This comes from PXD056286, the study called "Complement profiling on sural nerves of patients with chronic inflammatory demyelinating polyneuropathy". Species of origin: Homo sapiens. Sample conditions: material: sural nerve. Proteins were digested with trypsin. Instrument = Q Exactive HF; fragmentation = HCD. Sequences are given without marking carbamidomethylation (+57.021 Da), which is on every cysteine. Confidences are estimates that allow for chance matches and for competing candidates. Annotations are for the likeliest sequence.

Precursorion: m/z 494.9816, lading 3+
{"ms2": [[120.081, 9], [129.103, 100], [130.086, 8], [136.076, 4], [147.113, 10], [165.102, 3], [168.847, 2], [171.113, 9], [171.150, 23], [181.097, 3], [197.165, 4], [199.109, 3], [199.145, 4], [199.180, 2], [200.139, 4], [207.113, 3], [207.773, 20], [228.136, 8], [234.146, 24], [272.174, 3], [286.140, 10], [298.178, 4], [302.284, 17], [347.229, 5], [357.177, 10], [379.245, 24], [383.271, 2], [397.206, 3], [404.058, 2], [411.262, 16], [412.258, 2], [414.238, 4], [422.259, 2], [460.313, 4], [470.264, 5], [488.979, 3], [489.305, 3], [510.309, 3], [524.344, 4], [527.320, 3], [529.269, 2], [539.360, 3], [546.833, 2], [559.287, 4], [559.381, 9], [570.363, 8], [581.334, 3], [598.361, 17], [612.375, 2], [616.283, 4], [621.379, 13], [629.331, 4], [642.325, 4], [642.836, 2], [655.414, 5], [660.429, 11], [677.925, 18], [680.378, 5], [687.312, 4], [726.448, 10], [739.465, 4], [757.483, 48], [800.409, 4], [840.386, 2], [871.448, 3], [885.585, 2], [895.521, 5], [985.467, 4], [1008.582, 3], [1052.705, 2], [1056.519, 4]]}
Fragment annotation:
129.103 y(1)-H2O
757.483 y(7)
234.146 y(2)
379.245 y(7)²⁺
677.925 y(13)²⁺
598.361 b(6)
411.262 internal-PTVI
621.379 y(12)²⁺
660.429 y(6)
726.448 b(7)
286.140 internal-LGN[Deamidated]
147.113 y(1)
357.177 internal-GN[Deamidated]LA
171.113 internal-LG
559.381 y(5)
130.086 y(1)-NH3
570.363 a(6)
347.229 y(3)
414.238 b(4)
524.344 internal-PTVII
298.178 internal-PTV
200.139 internal-AK
460.313 y(4)
739.465 y(7)-H2O
199.109 b(4)-NH3²⁺
581.334 b(6)-NH3
489.305 precursor-NH3³⁺
488.979 precursor-H2O³⁺
397.206 b(4)-NH3
527.320 b(5)
412.258 b(8)²⁺
885.585 y(8)
612.375 y(12)-H2O²⁺
Call: KLGN[Deamidated]LAKPTVIISK
Match confidence: 98%
Runners-up: n/a
Molecular formula: C68H123N17O19
Precursor error: +3.3 ppm
Intensity explained: 68%
Bonds covered: 12 of 13
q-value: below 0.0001
Residues the ladder does not order: G3-N4